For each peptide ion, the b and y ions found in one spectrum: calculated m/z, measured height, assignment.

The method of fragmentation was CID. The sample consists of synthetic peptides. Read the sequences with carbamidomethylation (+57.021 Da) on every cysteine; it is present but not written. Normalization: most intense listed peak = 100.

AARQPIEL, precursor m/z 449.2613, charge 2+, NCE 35
132.102 / 4 y_1
261.145 / 15 y_2
262.651 / 2 b_5++
299.183 / 3 b_3
319.193 / 11 b_6++
383.714 / 100 b_7++
427.241 / 11 b_4
471.281 / 7 y_4
599.340 / 2 y_5
637.378 / 77 b_6
755.441 / 3 y_6
766.421 / 26 b_7

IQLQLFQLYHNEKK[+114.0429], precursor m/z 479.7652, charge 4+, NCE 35
242.150 / 22 b_2
261.156 / 4 y_1
349.186 / 2 y_7+++
355.234 / 9 b_3
385.201 / 6 y_5++
389.251 / 4 y_2
391.872 / 6 y_8+++
440.895 / 22 y_9+++
466.733 / 30 y_6++
483.293 / 4 b_4
518.293 / 1 y_3
521.276 / 5 y_11+++
523.275 / 46 y_7++
558.970 / 68 y_12+++
587.304 / 100 y_8++
596.377 / 67 b_5
601.656 / 77 y_13+++
632.336 / 5 y_4
660.838 / 41 y_9++
717.380 / 14 y_10++
743.445 / 4 b_6
781.410 / 13 y_11++
871.504 / 3 b_7

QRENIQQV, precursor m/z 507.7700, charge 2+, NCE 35
246.145 / 20 y_2
285.167 / 4 b_2
321.172 / 2 b_5++
374.203 / 14 y_3
385.201 / 14 b_6++
414.210 / 2 b_3
443.741 / 1 y_7++
449.230 / 100 b_7++
487.287 / 2 y_4
528.253 / 4 b_4
641.337 / 36 b_5
730.373 / 3 y_6
769.395 / 48 b_6
897.454 / 3 b_7

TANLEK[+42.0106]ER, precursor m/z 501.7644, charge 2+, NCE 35
173.092 / 19 b_2
175.119 / 7 y_1
287.135 / 22 b_3
302.158 / 1 y_4++
304.162 / 14 y_2
358.701 / 4 y_5++
400.219 / 33 b_4
414.709 / 2 b_7++
415.722 / 92 y_6++
451.241 / 8 y_7++
474.267 / 47 y_3
529.262 / 10 b_5
603.310 / 100 y_4
699.367 / 6 b_6
716.394 / 47 y_5
828.410 / 6 b_7
830.437 / 95 y_6
901.474 / 1 y_7

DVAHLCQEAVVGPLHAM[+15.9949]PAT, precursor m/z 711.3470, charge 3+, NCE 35
288.155 / 6 y_3
477.211 / 1 b_8++
505.260 / 1 y_10++
506.228 / 1 y_5
512.729 / 6 b_9++
554.795 / 1 y_11++
562.264 / 13 b_10++
611.798 / 8 b_11++
640.309 / 13 b_12++
643.287 / 3 y_6
654.834 / 3 y_13++
688.835 / 1 b_13++
813.906 / 1 b_15++
849.425 / 2 b_16++
853.424 / 5 y_8
910.445 / 6 y_9
922.943 / 100 b_17++
923.951 / 34 y_17++
953.415 / 2 b_8
1006.988 / 4 b_19++
1009.514 / 2 y_10
1024.452 / 4 b_9
1123.520 / 4 b_10
1222.589 / 2 b_11

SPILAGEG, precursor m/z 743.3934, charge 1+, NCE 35
262.103 / 1 y_3
298.176 / 8 b_3
333.140 / 1 y_4
411.260 / 21 b_4
446.225 / 13 y_5
482.297 / 46 b_5
539.319 / 16 b_6
559.309 / 3 y_6
656.361 / 2 y_7
668.361 / 100 b_7

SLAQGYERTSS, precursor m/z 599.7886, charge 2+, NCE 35
193.082 / 2 y_2
201.123 / 6 b_2
272.160 / 5 b_3
290.140 / 1 y_5++
294.130 / 2 y_3
400.219 / 9 b_4
450.231 / 10 y_4
453.227 / 4 b_8++
457.241 / 4 b_5
464.212 / 12 y_8++
499.731 / 44 y_9++
503.751 / 16 b_9++
547.267 / 63 b_10++
556.273 / 19 y_10++
579.273 / 100 y_5
620.304 / 3 b_6
742.337 / 5 y_6
749.346 / 4 b_7
799.358 / 30 y_7
905.448 / 6 b_8
927.417 / 8 y_8
998.454 / 9 y_9
1006.495 / 10 b_9

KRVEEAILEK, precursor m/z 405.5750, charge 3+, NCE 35
147.113 / 21 y_1
195.123 / 4 y_3++
251.665 / 13 y_4++
257.161 / 3 b_4++
276.155 / 15 y_2
285.203 / 2 b_2
287.184 / 3 y_5++
321.682 / 7 b_5++
357.201 / 14 b_6++
384.272 / 2 b_3
389.239 / 100 y_3
413.743 / 23 b_7++
465.761 / 2 y_8++
470.285 / 13 b_8++
502.324 / 57 y_4
513.314 / 6 b_4
534.806 / 42 b_9++
543.811 / 52 y_9++
573.361 / 31 y_5
642.357 / 4 b_5
702.403 / 11 y_6
713.394 / 6 b_6
826.478 / 7 b_7
831.446 / 1 y_7